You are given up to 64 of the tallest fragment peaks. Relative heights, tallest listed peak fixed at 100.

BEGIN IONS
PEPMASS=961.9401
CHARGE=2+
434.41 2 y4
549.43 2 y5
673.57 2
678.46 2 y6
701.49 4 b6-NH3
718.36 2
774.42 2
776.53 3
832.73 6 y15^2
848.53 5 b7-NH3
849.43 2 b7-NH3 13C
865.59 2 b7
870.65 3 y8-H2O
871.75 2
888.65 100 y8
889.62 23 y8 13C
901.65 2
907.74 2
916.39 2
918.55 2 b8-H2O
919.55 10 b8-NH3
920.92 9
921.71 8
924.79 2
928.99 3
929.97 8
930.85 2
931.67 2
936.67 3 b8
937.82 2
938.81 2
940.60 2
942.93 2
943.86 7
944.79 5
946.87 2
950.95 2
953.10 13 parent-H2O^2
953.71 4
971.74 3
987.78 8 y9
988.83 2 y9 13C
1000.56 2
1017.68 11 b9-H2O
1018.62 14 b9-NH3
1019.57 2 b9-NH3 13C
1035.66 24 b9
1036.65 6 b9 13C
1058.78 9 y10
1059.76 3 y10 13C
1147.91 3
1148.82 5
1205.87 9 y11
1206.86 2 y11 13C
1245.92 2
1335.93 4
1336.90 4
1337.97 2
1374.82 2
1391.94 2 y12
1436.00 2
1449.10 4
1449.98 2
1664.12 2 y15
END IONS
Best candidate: QMSQGWM[+15.9949]AVPLEDSATR - high
Chemical formula: C80H127N23O28S2; Calculated mass: 1921.8662 Da; Intensity explained: 71%; Backbone bonds with an ion: 9 of 16; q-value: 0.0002; From protein: protein-disulfide reductase (SELMODRAFT_440252, D8RAI0); Residues: 106-122; Organism: Selaginella moellendorffii; Order taken from the database: Q1-M2, S3-G5, P10-L11, S14-R17

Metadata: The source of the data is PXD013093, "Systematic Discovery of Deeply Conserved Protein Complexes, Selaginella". The analysed material came from Selaginella moellendorffii. Sample details: run type: fraction series; material: green tissue; extract: native protein extract, size exclusion chromatography; fraction: SEC fraction 23. Proteolysis was carried out with trypsin. MS/MS acquired on Orbitrap Fusion Lumos. The fragment scans are low resolution (about ±0.5 m/z).